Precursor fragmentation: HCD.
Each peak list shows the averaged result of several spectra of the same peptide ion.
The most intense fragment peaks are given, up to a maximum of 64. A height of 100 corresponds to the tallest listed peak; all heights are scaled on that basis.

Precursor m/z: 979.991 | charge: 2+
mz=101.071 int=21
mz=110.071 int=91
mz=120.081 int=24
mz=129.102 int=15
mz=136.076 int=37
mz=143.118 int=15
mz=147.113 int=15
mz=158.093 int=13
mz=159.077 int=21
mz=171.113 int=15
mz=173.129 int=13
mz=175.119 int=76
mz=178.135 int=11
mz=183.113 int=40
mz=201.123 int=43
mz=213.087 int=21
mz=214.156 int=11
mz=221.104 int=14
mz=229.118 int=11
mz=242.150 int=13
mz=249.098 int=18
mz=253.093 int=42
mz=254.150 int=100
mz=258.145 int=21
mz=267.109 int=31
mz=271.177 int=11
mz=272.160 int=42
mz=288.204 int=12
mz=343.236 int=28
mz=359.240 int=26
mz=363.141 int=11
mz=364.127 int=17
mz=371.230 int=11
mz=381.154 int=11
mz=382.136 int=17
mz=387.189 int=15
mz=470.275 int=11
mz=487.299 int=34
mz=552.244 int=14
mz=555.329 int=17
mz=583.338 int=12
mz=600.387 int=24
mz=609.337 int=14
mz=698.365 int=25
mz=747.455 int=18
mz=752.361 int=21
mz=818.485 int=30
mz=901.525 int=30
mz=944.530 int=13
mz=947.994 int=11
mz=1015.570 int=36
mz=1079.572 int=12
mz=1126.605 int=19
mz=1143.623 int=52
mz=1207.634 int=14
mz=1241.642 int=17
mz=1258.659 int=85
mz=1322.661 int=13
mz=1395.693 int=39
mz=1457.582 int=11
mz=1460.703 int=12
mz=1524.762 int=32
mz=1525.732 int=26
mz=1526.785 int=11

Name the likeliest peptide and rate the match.
1) ISAVEHDQNM[+15.9949]AFIQALR - 99%

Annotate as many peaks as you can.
[(254.150, "b3-H2O+"), (110.071, "imm H"), (1258.659, "y11-CH4SO+"), (175.119, "y1+"), (1143.623, "y10-CH4SO+"), (201.123, "b2+"), (272.160, "b3+"), (253.093, "internal HD"), (183.113, "b2-H2O+"), (1015.570, "y9-CH4SO+"), (487.299, "y4+"), (1524.762, "y13-CH4SO+"), (267.109, "internal EH"), (818.485, "y7+"), (901.525, "y8-CH4SO+"), (343.236, "a4+"), (359.240, "y3+"), (600.387, "y5+"), (120.081, "imm F"), (258.145, "internal SAV"), (752.361, "b7+"), (101.071, "imm Q"), (159.077, "internal SA"), (747.455, "y6+"), (249.098, "internal EH-H2O"), (382.136, "internal EHD"), (364.127, "internal EHD-H2O"), (143.118, "internal AV-CO"), (171.113, "internal AV"), (387.189, "internal SAVE"), (1207.634, "y10+"), (158.093, "y1-NH3+"), (242.150, "internal IQ"), (1322.661, "y11+"), (173.129, "a2+"), (1079.572, "y9+"), (288.204, "y2+"), (381.154, "internal HDQ"), (214.156, "internal IQ-CO"), (947.994, "precursor-CH4SO++"), (229.118, "internal VE"), (371.230, "b4+"), (470.275, "y4-NH3+"), (271.177, "y2-NH3+")]

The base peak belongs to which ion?
Peak at m/z 254.150, assigned b3-H2O+: the first 3 residues (ISA), charge 1+ after loss of water.

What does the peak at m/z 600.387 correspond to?
At m/z 600.387 the ion is y5+, which denotes the last 5 residues (IQALR), charge 1+.

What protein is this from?
T-protein (tyrA, P07023), residues 240 to 256.

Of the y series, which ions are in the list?
y1, y2, y3, y4, y5, y6, y7, y9, y10 and y11.